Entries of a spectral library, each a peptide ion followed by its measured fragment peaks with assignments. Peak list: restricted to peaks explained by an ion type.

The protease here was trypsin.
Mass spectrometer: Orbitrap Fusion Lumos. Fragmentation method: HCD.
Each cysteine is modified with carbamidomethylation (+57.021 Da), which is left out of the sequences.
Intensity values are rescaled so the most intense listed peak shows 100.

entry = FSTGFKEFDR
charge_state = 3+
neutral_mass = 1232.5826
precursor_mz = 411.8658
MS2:
m/z: 120.080 Int.: 100 "immonium F"
m/z: 158.091 Int.: 2 "y1-NH3+"
m/z: 159.075 Int.: 2 "int TG"
m/z: 161.091 Int.: 4 "int ST-CO"
m/z: 171.075 Int.: 3 "int ST-H2O"
m/z: 175.118 Int.: 25 "y1+"
m/z: 189.086 Int.: 3 "int ST"
m/z: 207.111 Int.: 15 "a2+"
m/z: 228.096 Int.: 10 "int STG-H2O"
m/z: 235.106 Int.: 4 "b2+"
m/z: 246.107 Int.: 2 "int STG"
m/z: 273.117 Int.: 2 "y2-NH3+"
m/z: 276.169 Int.: 3 "int FK"
m/z: 290.144 Int.: 6 "y2+"
m/z: 339.164 Int.: 5 "y5-NH3++"
m/z: 347.677 Int.: 10 "y5++"
m/z: 405.211 Int.: 1 "int FKE"
m/z: 420.185 Int.: 2 "y3-NH3+"
m/z: 421.211 Int.: 5 "y6++"
m/z: 437.212 Int.: 23 "y3+"
m/z: 449.722 Int.: 9 "y7++"
m/z: 500.245 Int.: 9 "y8++"
m/z: 520.239 Int.: 1 "int KEFD"
m/z: 534.755 Int.: 1 "y9-H2O++"
m/z: 543.762 Int.: 6 "y9++"
m/z: 548.243 Int.: 6 "y4-H2O+"
m/z: 566.254 Int.: 50 "y4+"
m/z: 677.324 Int.: 3 "y5-NH3+"
m/z: 694.348 Int.: 30 "y5+"
m/z: 841.414 Int.: 8 "y6+"
m/z: 898.436 Int.: 20 "y7+"
Reliability: very strong

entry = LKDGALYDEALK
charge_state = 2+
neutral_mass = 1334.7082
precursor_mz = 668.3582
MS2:
m/z: 129.101 Int.: 67 "y1-H2O+"
m/z: 130.085 Int.: 4 "y1-NH3+"
m/z: 147.112 Int.: 8 "y1+"
m/z: 225.159 Int.: 4 "b2-NH3+"
m/z: 242.185 Int.: 17 "b2+"
m/z: 244.092 Int.: 5 "int DGA"
m/z: 244.128 Int.: 3 "int KD"
m/z: 260.196 Int.: 8 "y2+"
m/z: 316.113 Int.: 3 "int DEA"
m/z: 331.233 Int.: 9 "y3+"
m/z: 339.201 Int.: 2 "b3-H2O+"
m/z: 357.175 Int.: 6 "int DGAL"
m/z: 357.212 Int.: 10 "b3+"
m/z: 372.186 Int.: 2 "int KDGA"
m/z: 392.180 Int.: 2 "int LYD"
m/z: 408.139 Int.: 2 "int YDE"
m/z: 429.196 Int.: 1 "int DEAL"
m/z: 442.264 Int.: 3 "y4-H2O+"
m/z: 457.275 Int.: 2 "a5+"
m/z: 460.275 Int.: 14 "y4+"
m/z: 479.175 Int.: 4 "int YDEA"
m/z: 485.270 Int.: 5 "b5+"
m/z: 570.359 Int.: 2 "a6+"
m/z: 575.302 Int.: 10 "y5+"
m/z: 598.354 Int.: 4 "b6+"
m/z: 602.812 Int.: 3 "y11-H2O++"
m/z: 603.307 Int.: 4 "y11-NH3++"
m/z: 611.817 Int.: 36 "y11++"
m/z: 659.353 Int.: 3 "precursor-H2O++"
m/z: 738.364 Int.: 20 "y6+"
m/z: 761.416 Int.: 2 "b7+"
m/z: 851.447 Int.: 20 "y7+"
m/z: 876.442 Int.: 3 "b8+"
m/z: 922.483 Int.: 7 "y8+"
m/z: 979.505 Int.: 34 "y9+"
m/z: 1005.484 Int.: 2 "b9+"
m/z: 1058.510 Int.: 2 "b10-H2O+"
m/z: 1076.521 Int.: 12 "b10+"
m/z: 1094.531 Int.: 100 "y10+"
m/z: 1189.605 Int.: 3 "b11+"
m/z: 1222.626 Int.: 4 "y11+"
Reliability: very strong

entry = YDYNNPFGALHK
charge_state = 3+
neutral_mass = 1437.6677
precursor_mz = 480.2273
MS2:
m/z: 129.101 Int.: 11 "y1-H2O+"
m/z: 130.085 Int.: 6 "y1-NH3+"
m/z: 136.075 Int.: 100 "immonium Y"
m/z: 147.112 Int.: 9 "y1+"
m/z: 217.132 Int.: 13 "int PF-CO"
m/z: 229.092 Int.: 6 "int NN"
m/z: 245.127 Int.: 5 "int PF"
m/z: 251.101 Int.: 46 "a2+"
m/z: 251.149 Int.: 8 "int LH"
m/z: 261.085 Int.: 7 "b2-H2O+"
m/z: 266.159 Int.: 19 "y2-H2O+"
m/z: 278.112 Int.: 15 "int YN"
m/z: 279.096 Int.: 24 "b2+"
m/z: 284.170 Int.: 32 "y2+"
m/z: 373.185 Int.: 5 "int PFGA"
m/z: 379.206 Int.: 14 "int GALH"
m/z: 385.219 Int.: 15 "y7++"
m/z: 392.154 Int.: 9 "int YNN"
m/z: 393.138 Int.: 6 "int DYN"
m/z: 397.253 Int.: 7 "y3+"
m/z: 442.158 Int.: 6 "b3+"
m/z: 468.290 Int.: 6 "y4+"
m/z: 486.268 Int.: 5 "int PFGAL"
m/z: 507.180 Int.: 4 "int DYNN"
m/z: 525.311 Int.: 63 "y5+"
m/z: 556.201 Int.: 7 "b4+"
m/z: 623.326 Int.: 10 "int PFGALH"
m/z: 653.216 Int.: 8 "b5-NH3+"
m/z: 670.242 Int.: 19 "b5+"
m/z: 672.378 Int.: 27 "y6+"
m/z: 769.430 Int.: 46 "y7+"
m/z: 883.471 Int.: 7 "y8+"
Reliability: very strong

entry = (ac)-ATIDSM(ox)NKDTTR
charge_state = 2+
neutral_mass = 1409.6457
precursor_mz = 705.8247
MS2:
m/z: 175.118 Int.: 16 "y1+"
m/z: 187.143 Int.: 20 "int TI-CO"
m/z: 197.091 Int.: 9 "b2-H2O+"
m/z: 215.101 Int.: 46 "b2+"
m/z: 215.138 Int.: 8 "int TI"
m/z: 310.174 Int.: 23 "b3-H2O+"
m/z: 328.184 Int.: 8 "b3+"
m/z: 330.164 Int.: 22 "int TID"
m/z: 377.212 Int.: 37 "y3+"
m/z: 425.200 Int.: 10 "b4-H2O+"
m/z: 452.727 Int.: 17 "y8-CH4SO++"
m/z: 484.724 Int.: 30 "y8++"
m/z: 492.239 Int.: 26 "y4+"
m/z: 510.239 Int.: 12 "y9-CH4SO++"
m/z: 533.233 Int.: 8 "y9-H2O++"
m/z: 542.238 Int.: 18 "y9++"
m/z: 566.779 Int.: 12 "y10-CH4SO++"
m/z: 598.781 Int.: 8 "y10++"
m/z: 617.302 Int.: 17 "y11-CH4SO++"
m/z: 620.336 Int.: 11 "y5+"
m/z: 649.307 Int.: 17 "y11++"
m/z: 673.827 Int.: 100 "precursor-CH4SO++"
m/z: 696.820 Int.: 9 "precursor-H2O++"
m/z: 717.350 Int.: 10 "y6-NH3+"
m/z: 734.376 Int.: 22 "y6+"
m/z: 817.410 Int.: 11 "y7-CH4SO+"
m/z: 881.406 Int.: 9 "y7+"
m/z: 904.443 Int.: 39 "y8-CH4SO+"
m/z: 951.409 Int.: 11 "y8-NH3+"
m/z: 968.438 Int.: 22 "y8+"
m/z: 1019.467 Int.: 81 "y9-CH4SO+"
m/z: 1066.451 Int.: 8 "y9-NH3+"
m/z: 1083.465 Int.: 71 "y9+"
m/z: 1132.552 Int.: 15 "y10-CH4SO+"
m/z: 1196.548 Int.: 9 "y10+"
Reliability: very strong

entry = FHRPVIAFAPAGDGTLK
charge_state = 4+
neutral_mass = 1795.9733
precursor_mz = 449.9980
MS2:
m/z: 147.112 Int.: 12 "y1+"
m/z: 169.096 Int.: 6 "int AP"
m/z: 173.055 Int.: 3 "int GD"
m/z: 191.116 Int.: 7 "int AF-CO"
m/z: 219.112 Int.: 4 "int AF"
m/z: 226.117 Int.: 5 "int PAG"
m/z: 260.195 Int.: 11 "y2+"
m/z: 319.180 Int.: 9 "b5++"
m/z: 331.122 Int.: 6 "int GDGT"
m/z: 361.243 Int.: 7 "y3+"
m/z: 375.722 Int.: 21 "b6++"
m/z: 379.703 Int.: 16 "y8++"
m/z: 400.254 Int.: 5 "y4-H2O+"
m/z: 411.241 Int.: 75 "b7++"
m/z: 418.264 Int.: 21 "y4+"
m/z: 441.234 Int.: 6 "b3+"
m/z: 484.774 Int.: 43 "b8++"
m/z: 520.293 Int.: 20 "b9++"
m/z: 533.292 Int.: 9 "y5+"
m/z: 590.310 Int.: 50 "y6+"
m/z: 637.353 Int.: 18 "b5+"
m/z: 643.334 Int.: 9 "y7-H2O+"
m/z: 661.348 Int.: 37 "y7+"
m/z: 750.437 Int.: 24 "b6+"
m/z: 758.400 Int.: 13 "y8+"
m/z: 793.476 Int.: 9 "a7+"
m/z: 821.473 Int.: 100 "b7+"
m/z: 940.544 Int.: 11 "a8+"
m/z: 941.544 Int.: 12 "a8+ isotope"
m/z: 968.538 Int.: 22 "b8+"
m/z: 1039.569 Int.: 5 "b9+"
Reliability: very strong